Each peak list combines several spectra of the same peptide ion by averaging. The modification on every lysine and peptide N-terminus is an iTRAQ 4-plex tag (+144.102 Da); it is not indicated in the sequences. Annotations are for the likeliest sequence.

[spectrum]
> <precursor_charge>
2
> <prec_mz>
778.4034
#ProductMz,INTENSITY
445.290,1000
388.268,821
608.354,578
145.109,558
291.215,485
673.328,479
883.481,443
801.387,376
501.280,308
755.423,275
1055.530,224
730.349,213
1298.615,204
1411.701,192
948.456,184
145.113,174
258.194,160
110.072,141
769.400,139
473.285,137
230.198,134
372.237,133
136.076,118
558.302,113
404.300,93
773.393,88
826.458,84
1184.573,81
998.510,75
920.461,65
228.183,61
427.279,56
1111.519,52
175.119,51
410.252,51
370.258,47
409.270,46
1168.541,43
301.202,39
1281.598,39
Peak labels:
- y1 +K, 291.215
- y2 +P, 388.268
- y3 +G, 445.290
- y4 +Y, 608.354
- y5 +F, 755.423
- y6 +A, 826.458
- y7 +G, 883.481
- y8 +D, 998.510
- y9 +G, 1055.530
- y10 +E, 1184.573
- y11 +N, 1298.615
- b1 +I, 258.194
- b2 +N, 372.237
- b3 +E, 501.280
- b4 +G, 558.302
- b5 +D, 673.328
- b6 +G, 730.349
- b7 +A, 801.387
- b8 +F, 948.456
- b9 +Y, 1111.519
- b10 +G, 1168.541
- y2-H2O, 370.258
- y3-H2O, 427.279
- y11-NH3, 1281.598
- a1, 230.198
- a3, 473.285
- a7, 773.393
- a8, 920.461
- parent-H2O^2, 769.400
- Y immonium, 136.076
- intact tag, 145.109
Assignment: INEGDGAFYGPK (99%)
Modified residues: only the fixed ones | Share of listed intensity explained: 90% | Bond coverage: 11 of 11

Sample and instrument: The sample comes from Plasmodium falciparum. Fragmentation was carried out by HCD.